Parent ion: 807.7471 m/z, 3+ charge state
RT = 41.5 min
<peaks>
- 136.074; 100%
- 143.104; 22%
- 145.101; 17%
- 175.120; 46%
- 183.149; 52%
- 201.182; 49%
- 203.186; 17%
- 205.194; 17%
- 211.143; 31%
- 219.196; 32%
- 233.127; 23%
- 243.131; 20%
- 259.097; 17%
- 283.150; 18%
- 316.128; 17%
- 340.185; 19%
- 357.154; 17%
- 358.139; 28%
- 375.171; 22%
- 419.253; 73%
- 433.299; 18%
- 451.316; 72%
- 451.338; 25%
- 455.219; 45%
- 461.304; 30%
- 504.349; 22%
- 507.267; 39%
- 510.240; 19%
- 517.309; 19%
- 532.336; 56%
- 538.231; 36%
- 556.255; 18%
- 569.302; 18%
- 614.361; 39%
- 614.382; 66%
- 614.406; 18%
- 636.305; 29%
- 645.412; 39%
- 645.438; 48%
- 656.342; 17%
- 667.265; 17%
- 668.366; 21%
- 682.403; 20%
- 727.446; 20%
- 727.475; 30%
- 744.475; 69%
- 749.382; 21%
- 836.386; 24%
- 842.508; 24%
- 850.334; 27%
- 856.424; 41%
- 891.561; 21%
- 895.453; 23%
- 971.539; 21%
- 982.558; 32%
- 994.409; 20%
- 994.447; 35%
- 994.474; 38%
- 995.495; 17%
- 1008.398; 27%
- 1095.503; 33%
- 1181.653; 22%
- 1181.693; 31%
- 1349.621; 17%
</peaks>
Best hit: (+304.21)-NIIVFYGSQTGTAEEFANR
How sure: almost certain
Competing matches: n/a
Modifications: an iTRAQ 8-plex tag on the N-terminus
Molecular formula: C101[13C]7H165N28[15N]O34
Monoisotopic mass: 2420.2279 Da
Mass error: -3.5 ppm
Matched intensity: 33%
Bonds covered: 11 of 18
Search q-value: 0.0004
Species: Felis catus
Stretches of unproven order: Y6-Q9, G11-T12, A13-E14, F16-N18
Ions assigned:
imm(Y)	136.074
y1	175.120
b1	419.253
a2	504.349
y4	507.267
b2	532.336
y5	636.305
b3	645.412
b4-NH3	727.475
b4	744.475
y7	836.386
b5	891.561
y9	994.447
y10	1095.503
b8-NH3	1181.653
y13-H2O	1349.621

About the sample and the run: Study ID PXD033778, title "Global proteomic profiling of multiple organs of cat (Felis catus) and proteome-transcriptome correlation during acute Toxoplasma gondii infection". Sample organism: Felis catus. Recorded for this sample: time: 7 days post-infection. Digestion was done with trypsin. Analysis was carried out on TripleTOF 5600.